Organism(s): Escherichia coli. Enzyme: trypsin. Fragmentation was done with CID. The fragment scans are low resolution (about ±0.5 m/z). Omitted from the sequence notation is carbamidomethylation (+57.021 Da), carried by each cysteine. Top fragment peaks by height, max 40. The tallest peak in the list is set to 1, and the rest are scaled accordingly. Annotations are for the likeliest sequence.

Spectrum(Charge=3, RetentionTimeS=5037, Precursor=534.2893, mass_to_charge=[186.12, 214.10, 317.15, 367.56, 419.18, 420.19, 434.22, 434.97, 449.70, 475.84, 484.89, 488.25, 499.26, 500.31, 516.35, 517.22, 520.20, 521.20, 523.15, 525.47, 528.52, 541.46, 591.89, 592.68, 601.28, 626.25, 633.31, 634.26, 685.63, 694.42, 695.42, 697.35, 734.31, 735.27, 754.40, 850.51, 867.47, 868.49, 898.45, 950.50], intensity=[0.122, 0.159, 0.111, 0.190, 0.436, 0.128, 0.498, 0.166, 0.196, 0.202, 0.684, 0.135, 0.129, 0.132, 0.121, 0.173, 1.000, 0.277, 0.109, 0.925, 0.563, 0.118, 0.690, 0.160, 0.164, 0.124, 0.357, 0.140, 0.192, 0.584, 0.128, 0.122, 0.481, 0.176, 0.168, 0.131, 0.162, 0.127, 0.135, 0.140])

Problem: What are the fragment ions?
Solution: 419.18 is y3; 520.20 is y4; 633.31 is y5; 317.15 is y5 2+; 734.31 is y6; 488.25 is y9 2+; 694.42 is y13 2+; 214.10 is b2; 626.25 is b6; 697.35 is b7; 754.40 is b8; 867.47 is b9; 434.22 is b9 2+; 484.89 is b10 2+; 541.46 is b11 2+; 591.89 is b12 2+; 950.50 is b10-H2O; 475.84 is b10-H2O 2+; 186.12 is a2; 528.52 is precursor-H2O 3+; 420.19 is y3 iso1; 521.20 is y4 iso1; 634.26 is y5 iso1; 735.27 is y6 iso1

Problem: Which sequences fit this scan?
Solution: NVDLALAGITITDER - 99%